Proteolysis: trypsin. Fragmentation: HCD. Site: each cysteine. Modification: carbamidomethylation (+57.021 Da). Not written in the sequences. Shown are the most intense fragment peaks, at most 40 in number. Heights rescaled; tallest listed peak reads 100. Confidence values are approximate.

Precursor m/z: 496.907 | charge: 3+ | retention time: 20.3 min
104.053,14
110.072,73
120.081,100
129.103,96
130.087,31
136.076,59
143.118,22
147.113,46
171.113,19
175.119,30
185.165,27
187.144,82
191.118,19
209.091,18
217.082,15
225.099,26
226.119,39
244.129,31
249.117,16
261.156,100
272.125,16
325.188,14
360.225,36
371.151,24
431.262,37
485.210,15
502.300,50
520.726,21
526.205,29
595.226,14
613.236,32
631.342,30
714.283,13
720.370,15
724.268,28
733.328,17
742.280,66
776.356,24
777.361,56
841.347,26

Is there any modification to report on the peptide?
The answer is no.

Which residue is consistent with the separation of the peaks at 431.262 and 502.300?
Spacing 71.038 -> alanine (A), residue mass 71.037.

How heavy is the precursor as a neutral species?
1487.699 Da, which is the difference m/z − 1.00728 multiplied by 3.

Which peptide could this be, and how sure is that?
QNYHSEVEAAVNK - high

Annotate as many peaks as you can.
261.156 -> y2; 129.103 -> y1-H2O; 110.072 -> Imm-H; 742.280 -> b6-NH3; 136.076 -> Imm-Y; 502.300 -> y5; 147.113 -> y1; 431.262 -> y4; 360.225 -> y3; 613.236 -> b5-NH3; 244.129 -> y2-NH3; 130.087 -> y1-NH3; 631.342 -> y6; 526.205 -> b4-NH3; 225.099 -> b2-H2O; 841.347 -> b7-NH3; 371.151 -> b6-H2O(2+); 143.118 -> int AV-CO; 520.726 -> b9-H2O(2+); 171.113 -> int AV; 272.125 -> int EAA; 217.082 -> int SE; 485.210 -> b8-H2O(2+)

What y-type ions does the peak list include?
y1, y2, y3, y4, y5 and y6.

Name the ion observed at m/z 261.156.
For m/z 261.156, the assignment is y2: the last 2 residues (NK), charge 1+.

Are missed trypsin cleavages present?
Count: 0.